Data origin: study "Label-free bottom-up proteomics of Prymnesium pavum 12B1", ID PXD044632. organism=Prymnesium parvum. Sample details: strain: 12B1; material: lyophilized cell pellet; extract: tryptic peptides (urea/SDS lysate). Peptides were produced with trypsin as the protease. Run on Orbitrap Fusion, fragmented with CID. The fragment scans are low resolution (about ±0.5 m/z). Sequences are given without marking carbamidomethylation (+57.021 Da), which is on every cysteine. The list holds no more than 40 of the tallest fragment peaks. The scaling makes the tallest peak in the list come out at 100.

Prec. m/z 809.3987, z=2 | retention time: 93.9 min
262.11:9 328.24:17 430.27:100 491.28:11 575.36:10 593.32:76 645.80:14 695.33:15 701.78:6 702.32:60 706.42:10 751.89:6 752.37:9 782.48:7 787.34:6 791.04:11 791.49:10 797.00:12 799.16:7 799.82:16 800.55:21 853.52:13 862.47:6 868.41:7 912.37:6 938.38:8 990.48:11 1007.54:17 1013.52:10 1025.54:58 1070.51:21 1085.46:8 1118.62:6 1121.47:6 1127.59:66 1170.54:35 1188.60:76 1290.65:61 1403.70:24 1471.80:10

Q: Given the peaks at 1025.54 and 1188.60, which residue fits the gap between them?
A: The gap amounts to 163.06; the matching residue is tyrosine (Y) at residue mass 163.06.

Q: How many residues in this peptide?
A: Residue count: 14.

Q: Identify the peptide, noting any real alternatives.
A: TILYGGCFIYPADK
Probability: 99%

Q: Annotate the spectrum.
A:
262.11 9 y2
328.24 17 b3
430.27 100 y4
491.28 11 b4
575.36 10 y5-H2O
593.32 76 y5
645.80 14 y11²⁺
695.33 15 n/a
701.78 6 n/a
702.32 60 y12²⁺
706.42 10 y6
751.89 6 n/a
752.37 9 n/a
782.48 7 n/a
787.34 6 n/a
791.04 11 n/a
791.49 10 n/a
797.00 12 n/a
799.16 7 n/a
799.82 16 n/a
800.55 21 prec-H2O²⁺
853.52 13 y7
862.47 6 n/a
868.41 7 n/a
912.37 6 b8
938.38 8 n/a
990.48 11 n/a
1007.54 17 b9-H2O
1013.52 10 y8
1025.54 58 b9
1070.51 21 y9
1085.46 8 n/a
1118.62 6 n/a
1121.47 6 n/a
1127.59 66 y10
1170.54 35 b10-H2O
1188.60 76 b10
1290.65 61 y11
1403.70 24 y12
1471.80 10 b13